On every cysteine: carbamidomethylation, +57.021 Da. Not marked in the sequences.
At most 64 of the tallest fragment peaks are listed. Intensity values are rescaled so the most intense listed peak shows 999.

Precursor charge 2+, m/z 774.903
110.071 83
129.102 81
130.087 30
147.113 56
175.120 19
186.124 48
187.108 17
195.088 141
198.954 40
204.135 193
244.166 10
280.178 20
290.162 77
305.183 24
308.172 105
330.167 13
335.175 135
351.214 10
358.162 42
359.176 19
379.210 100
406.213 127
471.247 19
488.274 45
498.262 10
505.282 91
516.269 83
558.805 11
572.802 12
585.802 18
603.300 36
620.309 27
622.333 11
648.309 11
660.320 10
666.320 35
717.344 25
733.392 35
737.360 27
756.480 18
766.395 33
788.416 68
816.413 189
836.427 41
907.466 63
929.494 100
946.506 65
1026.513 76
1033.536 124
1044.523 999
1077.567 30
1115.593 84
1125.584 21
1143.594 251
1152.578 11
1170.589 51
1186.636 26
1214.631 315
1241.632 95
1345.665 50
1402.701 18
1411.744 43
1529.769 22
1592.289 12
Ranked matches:
- HGIAHSGGVLDVAMGK	almost certain, 99%
Elemental formula: C66H109N21O20S
Monoisotopic mass: 1547.7878 Da
Bond coverage: 15 of 15
Protein: DUF1858 domain-containing protein (FUT82_08660, A0A0B7GPE6)
Protein positions: 270-285
Residues the ladder does not order: none
Peak identities:
110.071,immonium H
129.102,y1-H2O
130.087,y1-NH3
147.113,y1
186.124,y2-H2O
187.108,y2-NH3
195.088,b2
204.135,y2
280.178,a3
290.162,b3-H2O
308.172,b3
335.175,y3
351.214,a4
359.176,b8++
379.210,b4
406.213,y4
488.274,a5
498.262,b5-H2O
505.282,y5
516.269,b5
585.802,y12++
603.300,b6
620.309,y6
660.320,b7
717.344,b8
733.392,y7
766.395,precursor-NH3++
788.416,a9
816.413,b9
929.494,b10
946.506,y10
1026.513,b11-H2O
1033.536,y11
1044.523,b11
1115.593,a12
1125.584,b12-H2O
1143.594,b12
1152.578,y12-H2O
1170.589,y12
1186.636,a13
1214.631,b13
1241.632,y13
1345.665,b14
1402.701,b15
1411.744,y15

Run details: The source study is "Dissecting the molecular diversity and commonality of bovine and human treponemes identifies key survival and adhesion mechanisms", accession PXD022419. Digestion was done with trypsin. Analysis was carried out on Q Exactive.